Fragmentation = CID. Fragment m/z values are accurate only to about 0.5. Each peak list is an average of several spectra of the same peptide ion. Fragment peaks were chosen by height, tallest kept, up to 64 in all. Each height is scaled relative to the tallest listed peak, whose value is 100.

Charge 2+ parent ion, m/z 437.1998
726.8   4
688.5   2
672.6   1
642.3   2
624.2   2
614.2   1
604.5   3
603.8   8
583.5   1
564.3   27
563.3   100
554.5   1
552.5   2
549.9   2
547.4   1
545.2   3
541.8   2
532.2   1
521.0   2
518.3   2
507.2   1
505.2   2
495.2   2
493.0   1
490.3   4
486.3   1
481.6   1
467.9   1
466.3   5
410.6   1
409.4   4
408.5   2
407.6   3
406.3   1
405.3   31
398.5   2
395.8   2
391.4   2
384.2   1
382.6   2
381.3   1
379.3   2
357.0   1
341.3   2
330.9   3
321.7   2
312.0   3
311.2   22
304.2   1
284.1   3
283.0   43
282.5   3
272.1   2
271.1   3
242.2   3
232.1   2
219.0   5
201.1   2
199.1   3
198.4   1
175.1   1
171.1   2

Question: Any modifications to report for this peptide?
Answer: Yes, it carries oxidation on M1.

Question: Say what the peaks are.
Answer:
ion	m/z
y2	232.1
a2	283.0
b2	311.2
y3	379.3
y4	466.3
b4	495.2
y5	563.3
y5 isotope	564.3
b5-18	624.2
b5	642.3

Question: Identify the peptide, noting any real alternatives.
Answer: {"M(+15.99)YPSFGR": "99%"}

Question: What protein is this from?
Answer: V-type proton ATPase subunit d (vma6, O13753), residues 236 to 242.

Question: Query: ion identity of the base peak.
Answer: That's y5 at m/z 563.3, in other words the last 5 residues (PSFGR), charge 1+.